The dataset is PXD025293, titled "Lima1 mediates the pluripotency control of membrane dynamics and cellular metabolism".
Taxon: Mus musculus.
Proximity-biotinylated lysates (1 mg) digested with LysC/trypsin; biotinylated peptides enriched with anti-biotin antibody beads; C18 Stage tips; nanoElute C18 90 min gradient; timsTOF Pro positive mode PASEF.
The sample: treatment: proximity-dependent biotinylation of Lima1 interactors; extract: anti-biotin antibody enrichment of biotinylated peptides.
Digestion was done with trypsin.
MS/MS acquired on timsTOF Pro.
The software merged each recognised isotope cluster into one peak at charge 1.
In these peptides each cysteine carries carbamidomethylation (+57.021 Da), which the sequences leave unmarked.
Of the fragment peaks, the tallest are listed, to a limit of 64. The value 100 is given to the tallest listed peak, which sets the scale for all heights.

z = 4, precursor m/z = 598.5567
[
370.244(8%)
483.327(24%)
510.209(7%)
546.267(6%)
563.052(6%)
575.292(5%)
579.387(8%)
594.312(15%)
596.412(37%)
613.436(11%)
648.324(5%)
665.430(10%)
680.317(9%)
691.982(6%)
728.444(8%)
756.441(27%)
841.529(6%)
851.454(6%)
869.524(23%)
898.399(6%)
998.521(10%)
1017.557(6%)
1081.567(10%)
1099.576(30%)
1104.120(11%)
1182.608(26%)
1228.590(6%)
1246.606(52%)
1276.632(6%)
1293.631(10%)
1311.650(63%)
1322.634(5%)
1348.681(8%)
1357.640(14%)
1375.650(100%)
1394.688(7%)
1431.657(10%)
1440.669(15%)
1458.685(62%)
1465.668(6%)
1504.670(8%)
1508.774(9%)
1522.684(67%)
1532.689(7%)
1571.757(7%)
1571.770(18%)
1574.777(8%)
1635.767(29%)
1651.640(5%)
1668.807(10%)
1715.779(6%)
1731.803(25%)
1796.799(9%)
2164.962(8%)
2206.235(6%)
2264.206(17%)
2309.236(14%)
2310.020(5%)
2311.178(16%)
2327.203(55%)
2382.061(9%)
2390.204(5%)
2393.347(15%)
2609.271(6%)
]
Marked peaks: 370.244 [b3]; 483.327 [b4]; 579.387 [b5-NH3]; 594.312 [y5]; 596.412 [b5]; 728.444 [a6]; 756.441 [b6]; 841.529 [a7]; 851.454 [y7]; 869.524 [b7]; 898.399 [y14++]; 998.521 [y8]; 1081.567 [y9-H2O]; 1099.576 [y9]; 1182.608 [y10-CH4SO]; 1228.590 [y10-H2O]; 1246.606 [y10]; 1311.650 [y11-CH4SO]; 1357.640 [y11-H2O]; 1375.650 [y11]; 1458.685 [y12-CH4SO]; 1504.670 [y12-H2O]; 1522.684 [y12]; 1571.770 [y13-CH4SO]; 1635.767 [y13]; 1731.803 [y14-CH4SO]
Candidate: KIQLLCLM(+15.99)EM(+15.99)TFTRPANHR
Chance of being right: 99%
PTMs: oxidation on M8 and oxidation on M10
Formula: C102H171N31O29S3
Mass error: -1.8 ppm
Matched intensity: 65%
Backbone bonds with an ion: 11 of 18
Source protein: 26S proteasome non-ATPase regulatory subunit 13 (Psmd13, Q9WVJ2)
Protein positions: 271-289
Observed mass: 2390.198 Da
Residues whose order the peaks leave open: K1-Q3, T13-R14, P15-R19